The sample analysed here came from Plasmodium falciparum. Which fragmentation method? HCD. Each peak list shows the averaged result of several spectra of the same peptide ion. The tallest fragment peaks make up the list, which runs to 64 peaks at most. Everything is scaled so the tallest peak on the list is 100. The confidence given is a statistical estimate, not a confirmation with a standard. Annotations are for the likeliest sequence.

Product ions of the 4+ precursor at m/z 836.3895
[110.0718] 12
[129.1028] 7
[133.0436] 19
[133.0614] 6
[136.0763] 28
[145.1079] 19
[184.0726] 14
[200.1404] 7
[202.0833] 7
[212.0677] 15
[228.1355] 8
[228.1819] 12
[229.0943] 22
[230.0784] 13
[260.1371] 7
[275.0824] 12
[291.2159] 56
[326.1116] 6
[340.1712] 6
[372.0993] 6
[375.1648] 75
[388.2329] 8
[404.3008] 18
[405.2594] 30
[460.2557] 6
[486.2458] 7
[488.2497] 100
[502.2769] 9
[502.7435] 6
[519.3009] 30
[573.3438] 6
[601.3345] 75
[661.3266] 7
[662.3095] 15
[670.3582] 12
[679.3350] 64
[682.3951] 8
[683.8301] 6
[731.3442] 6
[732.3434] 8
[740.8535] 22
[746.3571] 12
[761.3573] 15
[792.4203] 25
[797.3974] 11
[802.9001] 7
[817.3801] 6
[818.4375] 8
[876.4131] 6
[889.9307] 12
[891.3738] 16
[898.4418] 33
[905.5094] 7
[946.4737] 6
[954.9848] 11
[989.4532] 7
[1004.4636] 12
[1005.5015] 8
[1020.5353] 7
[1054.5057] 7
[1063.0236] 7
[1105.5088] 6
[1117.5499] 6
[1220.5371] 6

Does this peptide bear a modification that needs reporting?
Yes. Mods: an iTRAQ 4-plex tag on the N-terminus, carbamidomethylation on C5, an iTRAQ 4-plex tag on K8, carbamidomethylation on C13, carbamidomethylation on C21 and an iTRAQ 4-plex tag on K24.

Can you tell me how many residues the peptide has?
Residues: 24.

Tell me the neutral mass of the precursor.
3341.529 Da, the result of (m/z minus 1.00728) times 4.

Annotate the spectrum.
291.2159	y1 +K[iTRAQ4plex]
405.2594	y2 +N
519.3009	y3 +N
679.3350	y4 +C[Carbamidomethyl]
340.1712	y4^2
792.4203	y5 +I
260.1371	b1 +[iTRAQ4plex]-D
375.1648	b2 +D
488.2497	b3 +I
601.3345	b4 +I
989.4532	b7 +C[Carbamidomethyl]NN
746.3571	b10^2 +K[iTRAQ4plex]DD
802.9001	b11^2 +I
388.2329	y2-17
502.2769	y3-17
661.3266	y4-18
662.3095	y4-17
1105.5088	y8-18
1220.5371	y9-17
460.2557	a3
573.3438	a4
202.0833	ND-28 internal
229.0943	NN internal
230.0784	ND internal
275.0824	C[Carbamidomethyl]N internal
133.0436	imm. C(cam)
145.1079	tag ion

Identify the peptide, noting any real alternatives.
[iTRAQ4plex]-DDIIC[Carbamidomethyl]NNK[iTRAQ4plex]DDIIC[Carbamidomethyl]NNNDDTIC[Carbamidomethyl]NNK[iTRAQ4plex] - 99%

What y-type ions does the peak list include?
y1, y2, y3, y4 and y5.

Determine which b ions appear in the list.
b1, b2, b3, b4, b7, b10 and b11.